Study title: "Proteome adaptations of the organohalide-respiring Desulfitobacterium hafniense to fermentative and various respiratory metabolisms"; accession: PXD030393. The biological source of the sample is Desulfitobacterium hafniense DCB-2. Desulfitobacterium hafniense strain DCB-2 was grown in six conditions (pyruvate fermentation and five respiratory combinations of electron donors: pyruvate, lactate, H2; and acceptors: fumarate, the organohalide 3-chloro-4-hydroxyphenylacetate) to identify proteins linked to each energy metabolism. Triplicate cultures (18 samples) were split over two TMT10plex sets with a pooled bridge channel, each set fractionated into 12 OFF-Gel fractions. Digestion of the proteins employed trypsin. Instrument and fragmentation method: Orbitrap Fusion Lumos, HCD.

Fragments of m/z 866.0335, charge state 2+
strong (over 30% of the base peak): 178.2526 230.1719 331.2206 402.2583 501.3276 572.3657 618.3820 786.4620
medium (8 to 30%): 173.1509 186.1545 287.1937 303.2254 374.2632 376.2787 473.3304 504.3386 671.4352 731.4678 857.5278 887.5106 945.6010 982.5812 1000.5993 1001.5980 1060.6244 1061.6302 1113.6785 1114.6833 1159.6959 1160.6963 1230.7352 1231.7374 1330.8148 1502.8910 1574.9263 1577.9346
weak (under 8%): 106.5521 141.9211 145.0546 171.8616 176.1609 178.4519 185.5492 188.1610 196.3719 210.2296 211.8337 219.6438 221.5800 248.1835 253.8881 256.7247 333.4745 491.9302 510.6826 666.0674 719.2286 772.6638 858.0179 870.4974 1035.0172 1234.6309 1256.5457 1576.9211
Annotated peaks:
whole tag: 230.1719
b2: 402.2583
b3: 501.3276
b4: 572.3657
y3: 618.3820
b6: 786.4620
b1: 331.2206
b7: 887.5106
y1: 376.2787
b5: 671.4352
y2: 504.3386
a2: 374.2632
y4: 731.4678
y6: 945.6010
b8 iso1: 1001.5980
b8: 1000.5993
y8 iso1: 1160.6963
y8: 1159.6959
a1: 303.2254
b8-H2O: 982.5812
y9: 1230.7352
y7: 1060.6244
a3: 473.3304
b9: 1113.6785
Call: [TMT6plex]-TAVAVDTIINQK[TMT6plex]
Reliability: almost certain
Elemental formula: C71[13C]8H137N17[15N]2O23; Calculated monoisotopic mass: 1730.0344 Da; Backbone bonds with an ion: 11 of 11; Neutral mass: 1730.052 Da; Order not shown by the fragments: none